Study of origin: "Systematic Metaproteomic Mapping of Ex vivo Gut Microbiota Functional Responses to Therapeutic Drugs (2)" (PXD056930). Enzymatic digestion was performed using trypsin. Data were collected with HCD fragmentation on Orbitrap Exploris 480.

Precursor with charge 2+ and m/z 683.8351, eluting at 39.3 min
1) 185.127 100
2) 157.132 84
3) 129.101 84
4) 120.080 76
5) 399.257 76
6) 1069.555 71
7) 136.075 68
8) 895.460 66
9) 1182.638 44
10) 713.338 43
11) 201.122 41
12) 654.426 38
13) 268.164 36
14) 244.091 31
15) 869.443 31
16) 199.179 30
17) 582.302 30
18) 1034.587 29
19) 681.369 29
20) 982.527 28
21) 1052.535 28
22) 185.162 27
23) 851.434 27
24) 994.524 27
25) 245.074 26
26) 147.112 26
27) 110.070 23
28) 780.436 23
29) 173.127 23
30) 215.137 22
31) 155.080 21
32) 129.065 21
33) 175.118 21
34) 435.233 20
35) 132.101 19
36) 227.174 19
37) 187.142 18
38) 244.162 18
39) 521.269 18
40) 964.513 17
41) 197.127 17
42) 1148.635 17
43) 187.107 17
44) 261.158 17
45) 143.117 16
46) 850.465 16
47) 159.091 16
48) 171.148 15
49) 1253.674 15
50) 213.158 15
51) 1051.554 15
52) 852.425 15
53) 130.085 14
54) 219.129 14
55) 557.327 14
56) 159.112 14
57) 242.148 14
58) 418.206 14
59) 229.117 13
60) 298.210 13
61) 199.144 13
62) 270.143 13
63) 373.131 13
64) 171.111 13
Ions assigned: y1 +R at 175.118 | y3 +PY at 435.233 | y4 +F at 582.302 | y5 +V at 681.369 | y6 +V at 780.436 | y7 +D at 895.460 | y8 +V at 994.524 | b2 +GA at 129.065 | b3 +D at 244.091 | b4 +E at 373.131 | y3-NH3 at 418.206 | imm(F) at 120.080 | imm(Y) at 136.075
Interpretation: GADEVDVVFPYR - 99%
Elemental formula: C62H91N15O20
Mass error: -0.6 ppm
Bond coverage: 9 of 11
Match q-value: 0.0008
Precursor neutral mass: 1365.656 Da
Residues whose order the peaks leave open: G1-A2, P10-Y11